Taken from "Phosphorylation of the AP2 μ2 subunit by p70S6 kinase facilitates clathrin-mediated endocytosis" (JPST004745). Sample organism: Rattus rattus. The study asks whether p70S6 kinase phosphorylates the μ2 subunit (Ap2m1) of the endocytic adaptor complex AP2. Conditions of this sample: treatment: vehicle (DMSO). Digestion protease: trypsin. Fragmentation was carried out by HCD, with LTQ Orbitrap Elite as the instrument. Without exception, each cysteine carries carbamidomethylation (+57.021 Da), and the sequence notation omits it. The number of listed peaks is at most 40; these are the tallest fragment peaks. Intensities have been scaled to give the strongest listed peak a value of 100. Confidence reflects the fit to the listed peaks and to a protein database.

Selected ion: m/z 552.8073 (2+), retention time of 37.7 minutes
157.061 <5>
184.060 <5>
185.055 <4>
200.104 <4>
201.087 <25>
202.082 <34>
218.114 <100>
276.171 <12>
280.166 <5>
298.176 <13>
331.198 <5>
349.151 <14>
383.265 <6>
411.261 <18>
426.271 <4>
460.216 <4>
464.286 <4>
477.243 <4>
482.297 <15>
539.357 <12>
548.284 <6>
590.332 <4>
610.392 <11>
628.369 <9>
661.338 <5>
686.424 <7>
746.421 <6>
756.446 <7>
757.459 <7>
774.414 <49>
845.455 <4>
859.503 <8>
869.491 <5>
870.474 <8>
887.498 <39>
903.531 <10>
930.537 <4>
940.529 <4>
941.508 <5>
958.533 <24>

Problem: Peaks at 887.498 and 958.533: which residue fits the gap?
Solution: The peaks are 71.035 apart, matching alanine (A) with residue mass 71.037.

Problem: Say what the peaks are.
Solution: 218.114 -> y2 +AQ, 331.198 -> y3 +L, 628.369 -> y6 +PSL, 903.531 -> y8 +FK, 202.082 -> b2 +SN, 349.151 -> b3 +F, 477.243 -> b4 +K, 774.414 -> b7 +PSL, 887.498 -> b8 +L, 958.533 -> b9 +A, 200.104 -> y2-H2O, 201.087 -> y2-NH3, 426.271 -> y4-H2O, 185.055 -> b2-NH3, 460.216 -> b4-NH3, 869.491 -> b8-H2O, 870.474 -> b8-NH3, 940.529 -> b9-H2O, 941.508 -> b9-NH3, 746.421 -> a7, 859.503 -> a8, 930.537 -> a9, 276.171 -> int FK, 280.166 -> int PSL-H2O, 298.176 -> int PSL, 411.261 -> int PSLL, 482.297 -> int PSLLA

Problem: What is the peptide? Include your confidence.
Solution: SNFKPSLLAQ
P(correct): 99%